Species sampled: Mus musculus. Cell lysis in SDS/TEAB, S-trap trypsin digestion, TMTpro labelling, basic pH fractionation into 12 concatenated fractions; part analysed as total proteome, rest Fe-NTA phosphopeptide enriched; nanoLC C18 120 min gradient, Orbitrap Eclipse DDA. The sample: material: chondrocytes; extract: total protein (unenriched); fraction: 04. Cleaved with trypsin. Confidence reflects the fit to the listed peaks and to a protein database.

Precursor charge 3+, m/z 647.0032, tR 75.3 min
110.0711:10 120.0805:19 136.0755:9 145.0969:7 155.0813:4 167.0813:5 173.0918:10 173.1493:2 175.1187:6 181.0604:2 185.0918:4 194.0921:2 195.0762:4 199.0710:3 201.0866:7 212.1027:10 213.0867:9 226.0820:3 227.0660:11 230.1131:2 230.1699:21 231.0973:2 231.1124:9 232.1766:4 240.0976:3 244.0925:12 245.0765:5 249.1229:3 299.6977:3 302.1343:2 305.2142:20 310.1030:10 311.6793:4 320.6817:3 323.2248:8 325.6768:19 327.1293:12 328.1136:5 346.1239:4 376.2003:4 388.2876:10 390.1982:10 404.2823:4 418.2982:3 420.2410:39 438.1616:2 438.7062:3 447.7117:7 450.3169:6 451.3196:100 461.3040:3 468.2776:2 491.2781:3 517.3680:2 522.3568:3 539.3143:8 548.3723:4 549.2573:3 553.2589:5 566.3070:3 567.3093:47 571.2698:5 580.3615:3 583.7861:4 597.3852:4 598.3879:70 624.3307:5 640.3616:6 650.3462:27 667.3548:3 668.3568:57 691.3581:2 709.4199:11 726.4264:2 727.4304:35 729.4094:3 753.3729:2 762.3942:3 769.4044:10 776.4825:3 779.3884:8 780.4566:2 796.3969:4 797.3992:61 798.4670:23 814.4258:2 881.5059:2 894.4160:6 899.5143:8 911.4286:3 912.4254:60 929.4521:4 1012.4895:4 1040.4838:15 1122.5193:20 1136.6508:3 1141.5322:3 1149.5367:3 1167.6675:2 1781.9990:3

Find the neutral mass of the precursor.
Subtract 1.00728 from the m/z and multiply the result by 3: 1937.988 Da.

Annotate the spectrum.
451.3196 = y1 +K(tmtpro) | 598.3879 = y2 +F | 299.6977 = y2++ | 727.4304 = y3 +E | 798.4670 = y4 +A | 899.5143 = y5 +T | 420.2410 = b1 +(tmtpro)-D | 567.3093 = b2 +F | 668.3568 = b3 +T | 797.3992 = b4 +E | 912.4254 = b5 +D | 1040.4838 = b6 +Q | 1141.5322 = b7 +T | 709.4199 = y3-H2O | 780.4566 = y4-H2O | 881.5059 = y5-H2O | 650.3462 = b3-H2O | 779.3884 = b4-H2O | 894.4160 = b5-H2O | 539.3143 = a2 | 640.3616 = a3 | 769.4044 = a4 | 1012.4895 = a6 | 145.0969 = internal TA-CO | 155.0813 = internal TA-H2O | 173.0918 = internal TA | 201.0866 = internal AE | 212.1027 = internal QT-H2O | 213.0867 = internal TE-H2O | 227.0660 = internal ED-H2O | 230.1131 = internal QT | 231.0973 = internal TE | 231.1124 = internal FT-H2O | 244.0925 = internal DQ | 245.0765 = internal ED | 249.1229 = internal FT | 302.1343 = internal TAE | 328.1136 = internal TED-H2O | 346.1239 = internal TED | 120.0805 = imm. F | 305.2142 = tag ion

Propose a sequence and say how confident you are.
  (tmtpro)-DFTEDQTAEFK(tmtpro) [0.99]

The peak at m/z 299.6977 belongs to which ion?
The peak at m/z 299.6977 belongs to y2++, i.e. the last 2 residues (FK), charge 2+.

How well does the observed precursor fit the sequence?
The deviation from the calculated m/z of 647.0029 is +0.5 ppm.

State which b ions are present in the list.
b1, b2, b3, b4, b5, b6 and b7.

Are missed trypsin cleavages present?
None were missed.